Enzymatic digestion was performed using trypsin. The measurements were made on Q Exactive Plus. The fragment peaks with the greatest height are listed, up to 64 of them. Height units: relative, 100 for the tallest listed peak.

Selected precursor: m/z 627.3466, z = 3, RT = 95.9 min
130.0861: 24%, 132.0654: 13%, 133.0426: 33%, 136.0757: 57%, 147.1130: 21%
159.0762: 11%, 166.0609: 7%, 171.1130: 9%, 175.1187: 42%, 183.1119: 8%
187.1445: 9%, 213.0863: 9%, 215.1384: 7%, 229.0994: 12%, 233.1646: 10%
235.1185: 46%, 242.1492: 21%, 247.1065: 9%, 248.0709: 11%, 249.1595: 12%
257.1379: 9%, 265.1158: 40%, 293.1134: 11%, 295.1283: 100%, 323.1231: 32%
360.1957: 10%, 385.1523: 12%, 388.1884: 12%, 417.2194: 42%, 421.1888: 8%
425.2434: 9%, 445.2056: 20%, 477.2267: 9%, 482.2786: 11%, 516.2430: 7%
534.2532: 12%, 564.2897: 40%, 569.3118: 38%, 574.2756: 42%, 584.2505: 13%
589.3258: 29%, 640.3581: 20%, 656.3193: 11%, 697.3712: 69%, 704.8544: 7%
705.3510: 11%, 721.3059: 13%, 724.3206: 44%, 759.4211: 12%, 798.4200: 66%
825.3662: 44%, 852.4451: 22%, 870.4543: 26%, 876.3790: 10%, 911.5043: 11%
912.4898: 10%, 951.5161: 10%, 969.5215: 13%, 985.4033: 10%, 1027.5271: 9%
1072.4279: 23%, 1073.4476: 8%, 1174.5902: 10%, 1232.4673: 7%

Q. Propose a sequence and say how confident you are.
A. {"(-17.03)-QVLTSEKTVLTGASGHLR": 0.99}

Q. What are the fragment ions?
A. 175.1187 -> y1; 183.1119 -> a2; 425.2434 -> b4; 482.2786 -> y4; 569.3118 -> y5; 697.3712 -> y7; 798.4200 -> y8; 852.4451 -> b8-18; 870.4543 -> b8; 911.5043 -> y9; 951.5161 -> b9-18; 969.5215 -> b9
Another precursor seems to contribute: EYLGAIC(+57.02)SC(+57.02)TC(+57.02)FGGQR, charge 3, m/z 626.94; its peaks: 293.1134 -> b2; 360.1957 -> y3; 417.2194 -> y4; 534.2532 -> b5; 564.2897 -> y5; 724.3206 -> y6; 825.3662 -> y7; 1072.4279 -> y9